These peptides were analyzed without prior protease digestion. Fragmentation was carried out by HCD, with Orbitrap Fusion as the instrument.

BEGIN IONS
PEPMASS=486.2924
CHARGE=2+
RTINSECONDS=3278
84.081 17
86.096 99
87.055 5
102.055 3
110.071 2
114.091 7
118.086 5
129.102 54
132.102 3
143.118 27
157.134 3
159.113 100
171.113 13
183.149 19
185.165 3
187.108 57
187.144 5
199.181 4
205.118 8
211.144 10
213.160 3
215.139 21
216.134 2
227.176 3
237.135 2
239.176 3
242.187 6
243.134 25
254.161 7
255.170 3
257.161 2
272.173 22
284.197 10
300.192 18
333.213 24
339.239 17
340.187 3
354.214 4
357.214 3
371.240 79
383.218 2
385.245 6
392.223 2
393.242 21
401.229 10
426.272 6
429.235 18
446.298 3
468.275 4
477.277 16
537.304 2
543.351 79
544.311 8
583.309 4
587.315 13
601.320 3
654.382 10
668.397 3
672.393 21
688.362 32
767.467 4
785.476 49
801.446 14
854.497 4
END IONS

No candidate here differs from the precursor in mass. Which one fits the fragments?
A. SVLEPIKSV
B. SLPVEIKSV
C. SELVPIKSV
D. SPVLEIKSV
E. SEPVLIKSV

A fits best.

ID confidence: high, 99%
Fragment matches: 84.081 -> imm K-NH3, 86.096 -> imm L/I, 102.055 -> imm E, 118.086 -> y1, 159.113 -> a2, 183.149 -> int(PI-CO), 185.165 -> int(VL-CO), 187.108 -> b2, 205.118 -> y2, 211.144 -> int(PI), 213.160 -> int(VL), 215.139 -> y4-NH3²⁺, 216.134 -> int(KS), 242.187 -> int(IK), 243.134 -> int(LE), 300.192 -> b3, 333.213 -> y3, 339.239 -> int(PIK), 340.187 -> int(LEP), 393.242 -> y7²⁺, 426.272 -> int(PIKS), 429.235 -> b4, 446.298 -> y4, 543.351 -> y5, 654.382 -> y6-H2O, 672.393 -> y6, 767.467 -> b7, 785.476 -> y7, 854.497 -> b8